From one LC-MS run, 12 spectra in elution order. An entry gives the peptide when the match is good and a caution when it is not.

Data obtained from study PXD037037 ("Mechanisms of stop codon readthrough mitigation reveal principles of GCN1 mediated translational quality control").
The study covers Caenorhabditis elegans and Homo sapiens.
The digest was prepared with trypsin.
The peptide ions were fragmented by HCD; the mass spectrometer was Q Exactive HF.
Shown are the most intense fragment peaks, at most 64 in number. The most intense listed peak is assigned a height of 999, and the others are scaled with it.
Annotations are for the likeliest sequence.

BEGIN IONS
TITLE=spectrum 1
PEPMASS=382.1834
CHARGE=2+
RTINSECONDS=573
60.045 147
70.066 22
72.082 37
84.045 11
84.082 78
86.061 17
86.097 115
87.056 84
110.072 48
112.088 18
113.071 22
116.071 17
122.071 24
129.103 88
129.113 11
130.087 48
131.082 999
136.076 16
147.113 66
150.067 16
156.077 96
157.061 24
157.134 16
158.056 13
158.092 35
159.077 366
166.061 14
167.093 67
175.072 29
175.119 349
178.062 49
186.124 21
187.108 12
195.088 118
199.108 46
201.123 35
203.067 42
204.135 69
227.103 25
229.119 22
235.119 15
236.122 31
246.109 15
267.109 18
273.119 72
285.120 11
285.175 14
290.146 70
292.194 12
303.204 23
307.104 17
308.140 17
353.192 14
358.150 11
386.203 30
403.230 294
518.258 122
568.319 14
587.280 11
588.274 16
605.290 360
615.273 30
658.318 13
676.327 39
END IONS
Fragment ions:
| m/z | ion |
|---|---|
| 175.119 | y1 |
| 290.146 | y2 |
| 518.258 | y4 |
| 605.290 | y5 |
| 676.327 | y6 |
| 159.077 | b2 |
| 246.109 | b3 |
| 158.092 | y1-NH3 |
| 273.119 | y2-NH3 |
| 587.280 | y5-H2O |
| 658.318 | y6-H2O |
| 60.045 | a1 |
| 131.082 | a2 |
| 201.123 | internal EV-CO |
| 229.119 | internal EV |
| 72.082 | imm(V) |
| 84.045 | imm(E-H2O) |
| 112.088 | imm(R-NH3) |
| 129.113 | imm(R) |
Likeliest peptide: SASEVDR (75%)
Observed mass: 762.352 Da

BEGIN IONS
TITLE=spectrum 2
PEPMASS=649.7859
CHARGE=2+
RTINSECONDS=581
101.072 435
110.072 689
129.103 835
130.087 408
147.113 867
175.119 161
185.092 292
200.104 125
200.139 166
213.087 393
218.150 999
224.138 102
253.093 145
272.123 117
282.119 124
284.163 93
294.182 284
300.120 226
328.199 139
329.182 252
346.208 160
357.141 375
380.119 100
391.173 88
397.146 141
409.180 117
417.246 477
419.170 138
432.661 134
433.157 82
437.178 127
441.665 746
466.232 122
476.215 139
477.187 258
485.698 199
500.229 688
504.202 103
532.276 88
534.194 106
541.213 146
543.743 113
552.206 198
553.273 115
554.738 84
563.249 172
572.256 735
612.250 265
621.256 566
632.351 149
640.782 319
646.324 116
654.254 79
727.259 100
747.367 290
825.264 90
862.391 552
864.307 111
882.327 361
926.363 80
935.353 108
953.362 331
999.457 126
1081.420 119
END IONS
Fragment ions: none made
Likeliest peptide: none found
Observed mass: 1297.557 Da

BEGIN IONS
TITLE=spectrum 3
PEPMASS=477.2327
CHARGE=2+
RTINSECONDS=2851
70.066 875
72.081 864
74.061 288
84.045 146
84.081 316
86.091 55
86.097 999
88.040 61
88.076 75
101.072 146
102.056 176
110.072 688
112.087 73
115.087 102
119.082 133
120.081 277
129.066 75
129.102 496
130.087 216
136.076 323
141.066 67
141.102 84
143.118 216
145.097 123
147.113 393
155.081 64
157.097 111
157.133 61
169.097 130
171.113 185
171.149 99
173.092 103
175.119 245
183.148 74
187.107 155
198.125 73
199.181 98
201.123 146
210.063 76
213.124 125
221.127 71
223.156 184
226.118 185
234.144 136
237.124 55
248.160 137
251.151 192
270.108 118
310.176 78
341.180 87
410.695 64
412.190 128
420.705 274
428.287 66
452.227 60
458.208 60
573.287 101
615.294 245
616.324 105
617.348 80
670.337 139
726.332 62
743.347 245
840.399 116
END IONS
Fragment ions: none made
Likeliest peptide: unassigned
Observed mass: 952.451 Da

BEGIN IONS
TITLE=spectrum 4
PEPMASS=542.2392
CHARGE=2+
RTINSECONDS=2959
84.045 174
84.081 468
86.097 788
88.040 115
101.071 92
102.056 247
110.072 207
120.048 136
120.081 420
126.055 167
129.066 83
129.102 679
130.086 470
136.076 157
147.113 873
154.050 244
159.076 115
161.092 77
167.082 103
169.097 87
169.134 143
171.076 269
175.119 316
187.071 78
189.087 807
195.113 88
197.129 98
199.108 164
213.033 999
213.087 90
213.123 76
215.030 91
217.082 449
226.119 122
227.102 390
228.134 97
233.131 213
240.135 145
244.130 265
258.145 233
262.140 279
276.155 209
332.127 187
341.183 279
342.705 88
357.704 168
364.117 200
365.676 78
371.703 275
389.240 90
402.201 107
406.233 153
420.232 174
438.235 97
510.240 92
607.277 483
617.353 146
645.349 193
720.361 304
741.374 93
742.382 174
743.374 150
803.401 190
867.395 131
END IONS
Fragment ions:
| m/z | ion |
|---|---|
| 147.113 | y1 |
| 276.155 | y2 |
| 720.361 | y6 |
| 867.395 | y7 |
| 217.082 | b2 |
| 364.117 | b3 |
| 129.102 | y1-H2O |
| 130.086 | y1-NH3 |
| 258.145 | y2-H2O |
| 803.401 | y7-CH4SO |
| 102.056 | a1 |
| 189.087 | a2 |
| 510.240 | precursor-CH4SO²⁺ |
| 332.127 | internal SM[Oxidation]P |
| 84.045 | imm(E-H2O) |
| 84.081 | imm(K-NH3) |
| 86.097 | imm(L/I) |
Likeliest peptide: ESM[Oxidation]PSLM[Oxidation]EK (30%)
Observed mass: 1082.464 Da

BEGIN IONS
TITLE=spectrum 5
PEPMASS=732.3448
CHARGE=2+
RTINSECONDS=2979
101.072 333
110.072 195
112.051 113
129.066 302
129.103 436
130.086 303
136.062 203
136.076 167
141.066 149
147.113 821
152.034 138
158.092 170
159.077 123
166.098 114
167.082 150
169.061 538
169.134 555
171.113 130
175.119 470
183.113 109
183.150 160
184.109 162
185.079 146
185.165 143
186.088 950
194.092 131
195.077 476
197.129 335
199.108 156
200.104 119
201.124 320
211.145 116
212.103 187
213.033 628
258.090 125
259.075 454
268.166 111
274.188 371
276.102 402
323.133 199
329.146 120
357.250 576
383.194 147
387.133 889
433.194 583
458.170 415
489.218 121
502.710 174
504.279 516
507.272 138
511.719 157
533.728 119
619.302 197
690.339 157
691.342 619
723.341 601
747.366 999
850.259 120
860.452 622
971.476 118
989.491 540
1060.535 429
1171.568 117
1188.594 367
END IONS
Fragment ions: none made
Likeliest peptide: not identified
Observed mass: 1462.675 Da

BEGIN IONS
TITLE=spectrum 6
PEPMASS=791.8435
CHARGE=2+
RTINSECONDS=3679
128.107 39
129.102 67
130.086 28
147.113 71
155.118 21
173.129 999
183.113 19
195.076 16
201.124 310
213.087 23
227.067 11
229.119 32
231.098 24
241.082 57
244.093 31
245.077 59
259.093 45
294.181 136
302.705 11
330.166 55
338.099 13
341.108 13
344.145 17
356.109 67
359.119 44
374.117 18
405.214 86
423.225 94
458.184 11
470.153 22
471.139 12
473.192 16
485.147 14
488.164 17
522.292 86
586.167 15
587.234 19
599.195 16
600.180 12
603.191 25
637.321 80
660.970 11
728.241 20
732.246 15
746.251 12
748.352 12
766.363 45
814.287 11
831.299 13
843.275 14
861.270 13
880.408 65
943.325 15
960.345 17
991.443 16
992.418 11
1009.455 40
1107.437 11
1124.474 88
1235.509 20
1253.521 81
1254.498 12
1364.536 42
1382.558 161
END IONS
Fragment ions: none made
Likeliest peptide: unidentified
Observed mass: 1581.672 Da

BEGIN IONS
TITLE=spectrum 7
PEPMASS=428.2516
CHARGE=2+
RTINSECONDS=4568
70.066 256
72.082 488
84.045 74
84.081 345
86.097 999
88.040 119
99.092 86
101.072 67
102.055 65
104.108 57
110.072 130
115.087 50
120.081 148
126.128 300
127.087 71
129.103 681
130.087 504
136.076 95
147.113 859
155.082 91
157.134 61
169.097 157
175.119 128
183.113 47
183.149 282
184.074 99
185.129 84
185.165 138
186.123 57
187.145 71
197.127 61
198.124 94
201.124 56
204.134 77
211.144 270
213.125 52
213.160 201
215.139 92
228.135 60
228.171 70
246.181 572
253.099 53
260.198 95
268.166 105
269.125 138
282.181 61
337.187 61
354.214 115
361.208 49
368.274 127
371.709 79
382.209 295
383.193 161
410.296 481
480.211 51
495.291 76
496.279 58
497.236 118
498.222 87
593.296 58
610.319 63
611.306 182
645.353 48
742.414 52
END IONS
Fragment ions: none made
Likeliest peptide: unknown
Observed mass: 854.489 Da

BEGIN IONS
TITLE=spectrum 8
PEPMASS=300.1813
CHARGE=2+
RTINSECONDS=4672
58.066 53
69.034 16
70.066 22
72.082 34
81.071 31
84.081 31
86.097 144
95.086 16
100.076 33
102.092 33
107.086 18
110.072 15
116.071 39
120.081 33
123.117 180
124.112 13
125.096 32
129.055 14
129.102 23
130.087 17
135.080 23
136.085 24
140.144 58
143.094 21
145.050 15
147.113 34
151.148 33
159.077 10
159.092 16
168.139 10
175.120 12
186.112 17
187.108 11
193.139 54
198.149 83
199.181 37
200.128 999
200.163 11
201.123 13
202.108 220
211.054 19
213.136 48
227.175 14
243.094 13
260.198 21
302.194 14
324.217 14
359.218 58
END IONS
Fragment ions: none made
Likeliest peptide: unassigned
Observed mass: 598.348 Da

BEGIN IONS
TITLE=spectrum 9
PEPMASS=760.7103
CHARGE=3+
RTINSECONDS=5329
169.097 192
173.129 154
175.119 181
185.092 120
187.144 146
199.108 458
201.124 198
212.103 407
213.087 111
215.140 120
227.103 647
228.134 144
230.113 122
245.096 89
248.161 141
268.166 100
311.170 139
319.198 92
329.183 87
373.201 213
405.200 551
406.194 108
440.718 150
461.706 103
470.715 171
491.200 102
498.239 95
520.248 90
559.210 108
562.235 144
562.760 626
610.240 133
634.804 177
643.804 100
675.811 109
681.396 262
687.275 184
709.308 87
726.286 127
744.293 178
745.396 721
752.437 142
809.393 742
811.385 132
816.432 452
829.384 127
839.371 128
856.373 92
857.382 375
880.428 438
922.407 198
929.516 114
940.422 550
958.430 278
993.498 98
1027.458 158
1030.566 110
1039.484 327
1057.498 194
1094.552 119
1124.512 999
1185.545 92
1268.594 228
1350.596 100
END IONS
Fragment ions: none made
Likeliest peptide: unknown
Observed mass: 2279.109 Da
Seems to contain ions of: EYEHQGITVQTIAPM[Oxidation]M[Oxidation]VATK [z=3] - y2 248.161, y3 319.198, b5 687.275, b6 744.293, y7 809.393, b7 857.382, y8 880.428, b8 958.430, b9 1057.498, y10 1094.552

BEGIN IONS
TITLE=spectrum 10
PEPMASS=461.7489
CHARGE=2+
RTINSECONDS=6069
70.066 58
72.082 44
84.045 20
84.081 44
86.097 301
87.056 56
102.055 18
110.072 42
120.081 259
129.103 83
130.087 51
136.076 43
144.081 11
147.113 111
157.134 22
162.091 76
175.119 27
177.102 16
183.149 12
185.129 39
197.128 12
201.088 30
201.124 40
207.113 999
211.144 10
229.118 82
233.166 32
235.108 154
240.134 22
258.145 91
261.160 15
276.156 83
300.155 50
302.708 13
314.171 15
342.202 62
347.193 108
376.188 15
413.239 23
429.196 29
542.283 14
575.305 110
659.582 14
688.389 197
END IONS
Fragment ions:
| m/z | ion |
|---|---|
| 147.113 | y1 |
| 276.156 | y2 |
| 347.193 | y3 |
| 575.305 | y5 |
| 688.389 | y6 |
| 235.108 | b2 |
| 129.103 | y1-H2O |
| 130.087 | y1-NH3 |
| 258.145 | y2-H2O |
| 207.113 | a2 |
| 157.134 | internal LA-CO |
| 185.129 | internal LA |
| 201.088 | internal AE |
| 201.124 | internal LD-CO |
| 229.118 | internal LD |
| 233.166 | internal FL-CO |
| 261.160 | internal FL |
| 300.155 | internal DLA |
| 314.171 | internal LAE |
| 342.202 | internal LDL |
| 376.188 | internal FLD |
| 413.239 | internal LDLA |
| 429.196 | internal DLAE |
| 84.045 | imm(E-H2O) |
| 84.081 | imm(K-NH3) |
| 86.097 | imm(L/I) |
| 102.055 | imm(E) |
| 120.081 | imm(F) |
Likeliest peptide: SFLDLAEK (75%)
Observed mass: 921.483 Da

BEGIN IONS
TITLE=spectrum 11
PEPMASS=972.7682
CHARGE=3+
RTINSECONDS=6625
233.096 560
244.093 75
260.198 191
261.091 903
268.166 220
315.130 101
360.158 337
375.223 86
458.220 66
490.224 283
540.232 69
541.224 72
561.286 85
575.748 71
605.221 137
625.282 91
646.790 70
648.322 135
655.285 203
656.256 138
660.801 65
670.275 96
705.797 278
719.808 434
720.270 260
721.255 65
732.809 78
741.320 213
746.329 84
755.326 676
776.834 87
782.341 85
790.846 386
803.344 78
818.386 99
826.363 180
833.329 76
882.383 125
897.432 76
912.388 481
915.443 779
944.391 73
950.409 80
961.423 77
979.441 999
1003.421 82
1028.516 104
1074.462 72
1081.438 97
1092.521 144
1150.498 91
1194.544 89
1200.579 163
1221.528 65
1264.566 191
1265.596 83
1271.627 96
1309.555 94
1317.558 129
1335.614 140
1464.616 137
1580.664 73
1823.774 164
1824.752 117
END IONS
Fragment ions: none made
Likeliest peptide: no reliable match
Observed mass: 2915.283 Da

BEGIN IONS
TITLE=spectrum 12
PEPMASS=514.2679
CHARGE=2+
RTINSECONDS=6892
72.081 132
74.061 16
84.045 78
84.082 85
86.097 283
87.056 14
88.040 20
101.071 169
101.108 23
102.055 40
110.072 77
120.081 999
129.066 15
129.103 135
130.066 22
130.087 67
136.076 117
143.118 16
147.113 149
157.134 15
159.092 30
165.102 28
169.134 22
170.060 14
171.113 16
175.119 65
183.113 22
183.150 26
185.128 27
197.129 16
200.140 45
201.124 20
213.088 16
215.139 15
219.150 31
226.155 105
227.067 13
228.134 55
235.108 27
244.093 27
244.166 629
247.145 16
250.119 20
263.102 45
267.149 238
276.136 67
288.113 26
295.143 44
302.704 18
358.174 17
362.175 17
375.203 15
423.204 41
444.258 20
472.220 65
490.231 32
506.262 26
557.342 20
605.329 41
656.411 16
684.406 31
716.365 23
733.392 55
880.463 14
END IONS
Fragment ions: none made
Likeliest peptide: unassigned
Observed mass: 1026.521 Da